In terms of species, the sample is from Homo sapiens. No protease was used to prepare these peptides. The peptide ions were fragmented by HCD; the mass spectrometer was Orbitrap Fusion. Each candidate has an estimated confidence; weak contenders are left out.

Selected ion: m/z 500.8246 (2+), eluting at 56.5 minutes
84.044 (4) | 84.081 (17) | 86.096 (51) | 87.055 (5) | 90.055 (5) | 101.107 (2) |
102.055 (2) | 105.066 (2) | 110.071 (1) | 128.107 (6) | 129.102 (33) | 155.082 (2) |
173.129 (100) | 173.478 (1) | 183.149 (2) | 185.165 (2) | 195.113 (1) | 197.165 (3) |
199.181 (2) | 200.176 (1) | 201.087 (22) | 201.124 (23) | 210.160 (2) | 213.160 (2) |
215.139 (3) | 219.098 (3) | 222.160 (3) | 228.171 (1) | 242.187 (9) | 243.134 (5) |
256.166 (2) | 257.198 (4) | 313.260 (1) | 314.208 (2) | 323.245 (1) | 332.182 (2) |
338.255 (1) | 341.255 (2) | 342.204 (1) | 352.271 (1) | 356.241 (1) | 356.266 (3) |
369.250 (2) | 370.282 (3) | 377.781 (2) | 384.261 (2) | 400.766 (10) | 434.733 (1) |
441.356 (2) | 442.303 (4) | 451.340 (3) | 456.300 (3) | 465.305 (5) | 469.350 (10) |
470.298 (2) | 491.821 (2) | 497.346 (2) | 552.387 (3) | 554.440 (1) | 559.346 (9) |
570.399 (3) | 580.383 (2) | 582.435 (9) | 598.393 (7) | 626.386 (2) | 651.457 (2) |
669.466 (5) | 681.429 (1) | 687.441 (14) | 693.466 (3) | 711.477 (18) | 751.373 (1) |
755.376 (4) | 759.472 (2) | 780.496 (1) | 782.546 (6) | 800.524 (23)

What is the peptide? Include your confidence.
#1 SILKKVLEA (confidence 99%)

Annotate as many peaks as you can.
84.044 (Imm-E-H2O), 84.081 (Imm-K-NH3), 86.096 (Imm-L/I), 90.055 (y1), 101.107 (Imm-K), 102.055 (Imm-E), 173.129 (a2), 185.165 (internal-VL-CO), 200.176 (internal-KV-CO), 201.087 (y2-H2O), 201.124 (b2), 213.160 (internal-VL), 215.139 (internal-LE-CO), 219.098 (y2), 228.171 (internal-KV), 242.187 (internal-LK), 243.134 (internal-LE), 257.198 (internal-KK), 314.208 (b3), 332.182 (y3), 341.255 (internal-KVL), 342.204 (internal-VLE), 356.266 (internal-KKV), 370.282 (internal-LKK), 400.766 (y7^2), 442.303 (b4), 456.300 (b8^2), 469.350 (internal-LKKV), 470.298 (internal-KVLE), 491.821 (precursor-H2O^2), 552.387 (b5-H2O), 559.346 (y5), 570.399 (b5), 651.457 (b6-H2O), 669.466 (b6), 687.441 (y6), 782.546 (b7), 800.524 (y7)

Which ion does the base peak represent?
Peak m/z 173.129 -> a2: the first 2 residues (SI), charge 1+, minus CO.

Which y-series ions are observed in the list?
y1, y2, y3, y5, y6 and y7.

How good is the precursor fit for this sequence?
Expected m/z 500.8237; deviation +1.8 ppm.

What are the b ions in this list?
b2, b3, b4, b5, b6, b7 and b8.